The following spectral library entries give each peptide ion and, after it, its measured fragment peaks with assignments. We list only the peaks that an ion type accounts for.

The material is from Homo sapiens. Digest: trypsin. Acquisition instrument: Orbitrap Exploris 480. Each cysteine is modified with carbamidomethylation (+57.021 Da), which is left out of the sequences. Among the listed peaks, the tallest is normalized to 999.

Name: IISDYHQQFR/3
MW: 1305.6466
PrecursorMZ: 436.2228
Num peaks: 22
110.072 488 imm. H
120.081 152 imm. F
136.076 382 imm. Y
175.119 234 y1
199.180 669 a2
266.125 57 internal HQ
273.136 47 internal YH-28
301.131 165 internal YH
322.188 123 y2
358.188 929 y5^2
439.717 620 y6^2
450.246 262 y3
497.231 416 y7^2
503.188 71 internal SDYH
531.739 199 y8-18^2
540.747 643 y8^2
561.278 97 y4-17
578.304 999 y4
715.364 843 y5
878.427 234 y6
993.453 210 y7
1080.486 197 y8
Estimated confidence: very strong, 99%

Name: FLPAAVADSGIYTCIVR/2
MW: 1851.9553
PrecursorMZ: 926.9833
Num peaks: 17
120.081 256 imm. F
136.076 80 imm. Y
175.118 116 y1
240.134 485 internal PAA
525.267 64 internal PAAVAD
648.350 73 y5
796.910 116 y15^2
811.414 225 y6
924.500 70 y7
981.521 257 y8
1068.552 464 y9
1183.578 518 y10
1254.615 999 y11
1353.684 485 y12
1424.721 298 y13
1495.764 142 y14
1592.812 259 y15
Estimated confidence: very strong, 99%

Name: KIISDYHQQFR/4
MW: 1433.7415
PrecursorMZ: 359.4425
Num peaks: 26
110.072 851 imm. H
112.085 60 imm. R-17
120.081 213 imm. F
136.076 443 imm. Y
158.094 88 y1-17
175.116 635 y1
225.159 67 b2-17
242.187 216 b2
305.161 53 y2-17
322.188 182 y2
327.275 68 a3
349.675 135 y5-17^2
355.268 193 b3
433.219 129 y3-17
439.716 323 y6^2
450.246 257 y3
488.719 71 y7-17^2
497.232 180 y7^2
503.188 39 internal SDYH
531.738 128 y8-18^2
540.747 216 y8^2
561.278 281 y4-17
578.304 999 y4
698.337 95 y5-17
715.363 426 y5
878.428 68 y6
Estimated confidence: very strong, 99%

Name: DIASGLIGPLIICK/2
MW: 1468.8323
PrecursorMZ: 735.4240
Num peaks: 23
147.113 65 y1
159.077 48 internal AS
201.124 852 a2
229.118 541 b2
258.145 85 internal SGL
268.167 143 internal IGP
274.122 52 internal IC
300.158 222 b3
307.140 376 y2
324.228 67 internal PLI
329.182 115 internal IASG
420.226 319 y3
426.199 211 b5-18
444.207 180 b5
529.298 127 a6
557.294 198 b6
743.449 324 y6
800.470 999 y7
913.554 548 y8
1026.638 92 y9
1083.659 205 y10
1170.691 249 y11
1241.729 151 y12
Estimated confidence: very strong, 99%

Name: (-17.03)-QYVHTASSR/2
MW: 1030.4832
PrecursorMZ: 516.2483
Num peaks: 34
110.072 863 imm. H
136.076 62 imm. Y
158.092 48 y1-17
175.117 127 y1
209.140 44 internal VH-28
237.135 47 internal VH
239.112 74 internal HT
245.125 41 y2-17
247.108 86 a2
262.151 28 y2
275.102 21 b2
320.662 508 y6-18^2
329.667 540 y6^2
332.157 36 y3-17
346.175 16 a3
349.183 106 y3
370.195 74 y7-18^2
379.199 55 y7^2
420.220 378 y4
483.235 190 a4
503.256 72 y5-18
507.243 365 parent-18^2
511.230 191 b4
521.268 999 y5
584.283 25 a5
594.268 39 b5-18
612.278 94 b5
640.315 104 y6-18
658.327 506 y6
665.298 46 b6-18
683.315 25 b6
752.337 28 b7-18
757.396 47 y7
770.345 14 b7
Estimated confidence: very strong, 99%

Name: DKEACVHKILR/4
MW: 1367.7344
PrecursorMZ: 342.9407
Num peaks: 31
110.072 749 imm. H
133.043 307 imm. C(cam)
158.093 40 y1-17
175.120 395 y1
226.119 149 b2-18
237.135 180 internal VH
244.129 94 b2
256.681 71 y4-17^2
266.161 148 internal HK
271.177 55 y2-17
288.203 431 y2
325.211 26 y5-17^2
333.722 999 y5^2
338.685 87 parent-17^4
355.162 107 b3-18
365.230 33 internal VHK
373.172 170 b3
383.258 251 y6^2
397.166 50 internal CVH
401.284 529 y3
426.198 46 b4-18
444.207 102 b4
454.762 149 y7-17^2
463.273 404 y7^2
512.355 62 y4-17
529.382 870 y4
554.309 93 y9-18^2
563.314 68 y9^2
649.414 33 y5-17
666.441 324 y5
765.512 68 y6
Estimated confidence: very strong, 99%